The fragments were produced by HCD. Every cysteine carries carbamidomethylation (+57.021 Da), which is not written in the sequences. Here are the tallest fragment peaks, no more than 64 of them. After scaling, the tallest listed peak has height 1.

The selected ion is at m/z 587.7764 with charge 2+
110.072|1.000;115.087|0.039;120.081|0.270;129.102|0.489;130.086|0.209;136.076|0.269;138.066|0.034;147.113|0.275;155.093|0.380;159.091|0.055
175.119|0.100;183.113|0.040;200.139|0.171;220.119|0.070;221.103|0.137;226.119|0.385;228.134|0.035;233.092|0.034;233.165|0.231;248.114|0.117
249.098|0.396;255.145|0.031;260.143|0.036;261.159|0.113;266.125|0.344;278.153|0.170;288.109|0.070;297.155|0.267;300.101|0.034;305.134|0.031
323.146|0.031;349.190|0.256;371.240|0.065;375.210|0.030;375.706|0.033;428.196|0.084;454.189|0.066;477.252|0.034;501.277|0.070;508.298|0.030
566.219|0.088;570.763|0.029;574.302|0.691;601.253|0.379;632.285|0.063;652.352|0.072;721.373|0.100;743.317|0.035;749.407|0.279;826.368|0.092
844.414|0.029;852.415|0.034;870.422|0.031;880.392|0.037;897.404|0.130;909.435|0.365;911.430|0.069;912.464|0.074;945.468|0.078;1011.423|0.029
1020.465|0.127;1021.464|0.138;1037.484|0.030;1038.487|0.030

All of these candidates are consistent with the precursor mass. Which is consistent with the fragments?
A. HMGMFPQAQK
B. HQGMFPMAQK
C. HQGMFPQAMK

The answer is C, HQGMFPQAMK.

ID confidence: secure, 99%
What each peak is:
110.072,Imm-H
120.081,Imm-F
129.102,y1-H2O
130.086,y1-NH3
147.113,y1
226.119,int PQ
248.114,b2-H2O
249.098,b2-NH3
260.143,y2-H2O
266.125,b2
278.153,y2
297.155,int PQA
305.134,b3-H2O
323.146,b3
349.190,y3
428.196,int PQAM
454.189,b4
477.252,y4
574.302,y5
601.253,b5
721.373,y6
826.368,b7
852.415,y7
897.404,b8
909.435,y8
1011.423,b9-NH3
1020.465,y9-NH3
1021.464,y9-NH3 M+1
1037.484,y9
1038.487,y9 M+1